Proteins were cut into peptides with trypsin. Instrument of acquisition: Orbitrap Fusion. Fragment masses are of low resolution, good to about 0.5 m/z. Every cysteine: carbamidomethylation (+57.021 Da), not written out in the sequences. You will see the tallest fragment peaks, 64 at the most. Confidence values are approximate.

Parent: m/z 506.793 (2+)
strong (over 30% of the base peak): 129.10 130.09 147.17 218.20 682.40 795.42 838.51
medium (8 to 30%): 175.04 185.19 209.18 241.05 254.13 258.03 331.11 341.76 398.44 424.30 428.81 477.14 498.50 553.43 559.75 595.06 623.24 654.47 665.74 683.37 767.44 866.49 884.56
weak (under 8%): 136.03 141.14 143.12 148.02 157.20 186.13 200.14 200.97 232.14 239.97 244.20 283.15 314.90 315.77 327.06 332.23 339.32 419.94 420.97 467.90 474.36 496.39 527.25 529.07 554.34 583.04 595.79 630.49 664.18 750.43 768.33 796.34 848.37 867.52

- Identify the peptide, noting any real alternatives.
  RPAVEEIAK 0.99

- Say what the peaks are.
  129.10: a1
147.17: y1
200.14: y2-H2O
218.20: y2
254.13: b2
331.11: y3
341.76: b6(2+)
398.44: b7(2+)
424.30: b4
428.81: y8(2+)
553.43: b5
554.34: b5+i
682.40: b6
683.37: b6+i
767.44: a7
795.42: b7
796.34: b7+i
838.51: a8 or y8-H2O
866.49: b8
867.52: b8+i

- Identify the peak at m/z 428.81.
  m/z 428.81 is y8(2+): the last 8 residues (PAVEEIAK), charge 2+.

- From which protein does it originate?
  Methionine synthase, vitamin-B12 independent (MSMEG_2359, A0QUW4), residues 271 to 279.

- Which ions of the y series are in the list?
  y1, y2, y3 and y8.

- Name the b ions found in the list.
  b2, b4, b5, b6, b7 and b8.